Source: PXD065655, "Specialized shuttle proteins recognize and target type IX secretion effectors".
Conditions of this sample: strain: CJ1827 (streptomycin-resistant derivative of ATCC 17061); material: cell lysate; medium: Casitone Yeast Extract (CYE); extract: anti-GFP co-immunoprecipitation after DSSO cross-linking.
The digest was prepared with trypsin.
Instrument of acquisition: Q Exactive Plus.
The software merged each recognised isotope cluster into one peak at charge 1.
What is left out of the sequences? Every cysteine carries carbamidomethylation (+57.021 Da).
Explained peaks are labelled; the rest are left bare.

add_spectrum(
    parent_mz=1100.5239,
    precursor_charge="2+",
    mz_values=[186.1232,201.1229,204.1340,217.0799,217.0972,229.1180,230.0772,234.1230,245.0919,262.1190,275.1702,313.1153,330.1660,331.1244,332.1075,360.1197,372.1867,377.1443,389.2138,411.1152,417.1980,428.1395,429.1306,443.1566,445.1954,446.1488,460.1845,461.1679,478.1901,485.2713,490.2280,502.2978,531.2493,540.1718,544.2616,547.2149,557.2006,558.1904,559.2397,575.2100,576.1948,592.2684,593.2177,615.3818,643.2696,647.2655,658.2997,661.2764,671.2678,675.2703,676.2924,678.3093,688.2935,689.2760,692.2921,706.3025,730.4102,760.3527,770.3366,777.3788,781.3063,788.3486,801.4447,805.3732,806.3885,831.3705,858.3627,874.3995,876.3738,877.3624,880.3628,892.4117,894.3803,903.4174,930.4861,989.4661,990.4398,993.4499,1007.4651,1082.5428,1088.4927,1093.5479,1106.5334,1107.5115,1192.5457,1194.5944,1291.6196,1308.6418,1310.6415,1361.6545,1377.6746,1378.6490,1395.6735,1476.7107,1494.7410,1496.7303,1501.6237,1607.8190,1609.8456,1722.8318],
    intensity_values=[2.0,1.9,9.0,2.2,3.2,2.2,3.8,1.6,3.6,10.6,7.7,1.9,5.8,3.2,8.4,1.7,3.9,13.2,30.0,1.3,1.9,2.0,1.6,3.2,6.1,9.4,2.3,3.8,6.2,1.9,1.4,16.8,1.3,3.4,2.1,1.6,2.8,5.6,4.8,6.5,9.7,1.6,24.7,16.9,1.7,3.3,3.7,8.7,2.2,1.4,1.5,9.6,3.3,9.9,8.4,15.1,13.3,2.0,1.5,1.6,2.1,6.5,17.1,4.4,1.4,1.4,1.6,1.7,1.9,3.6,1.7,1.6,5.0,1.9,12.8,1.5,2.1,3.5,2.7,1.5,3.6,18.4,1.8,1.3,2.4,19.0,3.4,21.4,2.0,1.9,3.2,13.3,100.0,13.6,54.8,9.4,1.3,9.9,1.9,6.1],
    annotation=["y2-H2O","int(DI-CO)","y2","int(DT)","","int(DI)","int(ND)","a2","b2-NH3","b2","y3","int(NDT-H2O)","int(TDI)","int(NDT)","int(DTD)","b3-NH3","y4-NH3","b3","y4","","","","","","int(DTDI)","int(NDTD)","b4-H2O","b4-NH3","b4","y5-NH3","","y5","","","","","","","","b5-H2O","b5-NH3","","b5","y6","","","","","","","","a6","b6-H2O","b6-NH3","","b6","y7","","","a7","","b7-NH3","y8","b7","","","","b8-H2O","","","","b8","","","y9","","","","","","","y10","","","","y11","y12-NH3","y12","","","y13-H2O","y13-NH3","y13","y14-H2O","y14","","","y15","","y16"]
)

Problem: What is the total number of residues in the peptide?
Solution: Number of residues: 20.

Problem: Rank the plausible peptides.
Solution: FNDTDIVSNTYEADLINAGK
Confidence: 0.99